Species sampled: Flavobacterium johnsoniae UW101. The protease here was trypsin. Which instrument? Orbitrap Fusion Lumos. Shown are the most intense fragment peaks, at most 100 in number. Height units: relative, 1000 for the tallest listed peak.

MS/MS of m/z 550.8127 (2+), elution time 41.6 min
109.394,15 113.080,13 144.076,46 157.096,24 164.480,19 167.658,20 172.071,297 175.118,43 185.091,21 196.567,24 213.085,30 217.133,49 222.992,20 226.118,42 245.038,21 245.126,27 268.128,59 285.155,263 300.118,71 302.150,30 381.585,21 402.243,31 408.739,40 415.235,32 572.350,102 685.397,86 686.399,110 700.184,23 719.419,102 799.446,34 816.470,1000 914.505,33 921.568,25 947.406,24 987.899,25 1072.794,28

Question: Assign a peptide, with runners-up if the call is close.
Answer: NGIPFGLINR
Conf.: confident, 99%

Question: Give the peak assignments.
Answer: 175.118: y1 | 402.243: y3 | 572.350: y5 | 719.419: y6 | 816.470: y7 | 408.739: y7^2 | 172.071: b2 | 285.155: b3 | 799.446: y7-17 | 268.128: b3-17 | 144.076: a2 | 217.133: internal PF-28 | 245.126: internal PF | 302.150: internal PFG | 415.235: internal GIPF